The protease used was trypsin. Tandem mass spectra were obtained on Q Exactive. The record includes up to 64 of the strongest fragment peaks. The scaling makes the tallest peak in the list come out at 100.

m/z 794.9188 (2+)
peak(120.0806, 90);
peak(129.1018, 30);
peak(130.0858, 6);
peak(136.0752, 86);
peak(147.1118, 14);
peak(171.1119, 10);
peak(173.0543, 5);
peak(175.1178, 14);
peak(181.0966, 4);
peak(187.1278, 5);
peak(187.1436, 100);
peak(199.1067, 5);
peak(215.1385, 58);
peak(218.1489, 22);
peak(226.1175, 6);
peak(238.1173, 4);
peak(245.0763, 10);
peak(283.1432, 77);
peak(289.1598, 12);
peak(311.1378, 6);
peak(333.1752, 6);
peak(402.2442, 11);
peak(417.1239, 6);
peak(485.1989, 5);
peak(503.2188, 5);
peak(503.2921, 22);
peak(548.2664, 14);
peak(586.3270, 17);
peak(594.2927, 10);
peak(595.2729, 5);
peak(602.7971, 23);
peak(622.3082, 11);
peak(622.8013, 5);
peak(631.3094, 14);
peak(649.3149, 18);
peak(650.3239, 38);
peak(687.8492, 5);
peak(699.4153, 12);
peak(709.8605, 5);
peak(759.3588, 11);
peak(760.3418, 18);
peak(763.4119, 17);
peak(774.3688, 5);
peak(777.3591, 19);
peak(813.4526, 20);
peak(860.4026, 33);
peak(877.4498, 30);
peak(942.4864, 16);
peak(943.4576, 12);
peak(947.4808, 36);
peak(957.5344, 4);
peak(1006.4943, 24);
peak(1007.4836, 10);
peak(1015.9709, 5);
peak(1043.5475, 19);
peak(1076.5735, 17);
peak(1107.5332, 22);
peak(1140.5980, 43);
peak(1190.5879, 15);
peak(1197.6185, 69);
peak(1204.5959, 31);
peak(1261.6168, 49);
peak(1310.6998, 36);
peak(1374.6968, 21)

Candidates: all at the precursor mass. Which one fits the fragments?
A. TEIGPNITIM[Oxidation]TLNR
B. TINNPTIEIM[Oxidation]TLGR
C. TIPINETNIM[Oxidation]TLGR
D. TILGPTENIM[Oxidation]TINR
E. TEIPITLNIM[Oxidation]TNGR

D fits best. Compare the matched b and y ions: 6 for A, 4 for B, 4 for C, 16 for D and 1 for E.

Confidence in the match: 99%
What each peak is:
187.14  a(2)
1197.62  y(11)-CH4SO
215.14  b(2)
1261.62  y(11)
1140.60  y(10)-CH4SO
650.32  y(5)
1310.70  y(12)-CH4SO
1204.60  y(10)
877.45  y(7)
1006.49  y(8)
602.80  y(10)^2
1107.53  y(9)
503.29  y(4)
1374.70  y(12)
813.45  y(7)-CH4SO
1043.55  y(9)-CH4SO
763.41  y(6)
586.33  y(5)-CH4SO
631.31  y(11)^2
175.12  y(1)
289.16  y(2)
699.42  y(6)-CH4SO
622.31  y(11)-H2O^2
402.24  y(3)
594.29  y(10)-NH3^2
622.80  y(11)-NH3^2
687.85  y(12)^2